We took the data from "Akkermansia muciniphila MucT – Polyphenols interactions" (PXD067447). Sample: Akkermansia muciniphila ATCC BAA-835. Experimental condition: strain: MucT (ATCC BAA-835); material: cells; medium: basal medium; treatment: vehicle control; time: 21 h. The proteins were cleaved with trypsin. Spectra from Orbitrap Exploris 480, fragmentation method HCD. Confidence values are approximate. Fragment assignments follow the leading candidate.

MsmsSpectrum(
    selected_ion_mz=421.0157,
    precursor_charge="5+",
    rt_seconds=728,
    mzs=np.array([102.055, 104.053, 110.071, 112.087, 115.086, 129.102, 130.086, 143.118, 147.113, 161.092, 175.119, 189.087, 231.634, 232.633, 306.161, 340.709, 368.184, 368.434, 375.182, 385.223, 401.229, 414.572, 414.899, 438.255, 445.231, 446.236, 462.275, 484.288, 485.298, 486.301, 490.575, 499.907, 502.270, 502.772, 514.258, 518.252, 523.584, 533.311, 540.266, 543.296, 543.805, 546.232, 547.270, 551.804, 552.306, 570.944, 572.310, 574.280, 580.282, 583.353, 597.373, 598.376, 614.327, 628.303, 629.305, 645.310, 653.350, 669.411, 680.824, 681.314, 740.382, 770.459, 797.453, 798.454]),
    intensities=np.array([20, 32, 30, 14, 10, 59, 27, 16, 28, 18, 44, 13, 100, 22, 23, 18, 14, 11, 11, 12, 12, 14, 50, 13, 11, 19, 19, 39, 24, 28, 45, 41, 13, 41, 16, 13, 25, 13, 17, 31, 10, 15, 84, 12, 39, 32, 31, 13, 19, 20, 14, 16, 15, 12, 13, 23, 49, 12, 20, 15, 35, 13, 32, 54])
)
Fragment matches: 147.113 [y1], 462.275 [y4], 533.311 [y5], 546.232 [b4], 645.310 [b10++], 680.824 [b11++], 499.907 [b12+++], 523.584 [b13+++], 547.270 [b14+++], 570.944 [b15+++], 129.102 [y1-H2O], 130.086 [y1-NH3], 102.055 [immonium E], 104.053 [immonium M], 110.071 [immonium H], 112.087 [immonium R-NH3]
Candidate: RMEEMKARQEAHAAAMIK (90%)
Modified residues: none
Elemental formula: C86H149N29O26S3
Calculated mass: 2100.0391 Da
Matched intensity: 30%
Cleavages seen: 8 of 17
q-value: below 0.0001
Taxon: Akkermansia muciniphila
Apparently also in the isolation window: VREVIAEMRR, 3+, precursor 420.24. Ions: 175.119 [y1], 385.223 [b3], 484.288 [b4], 597.373 [b5], 797.453 [b7]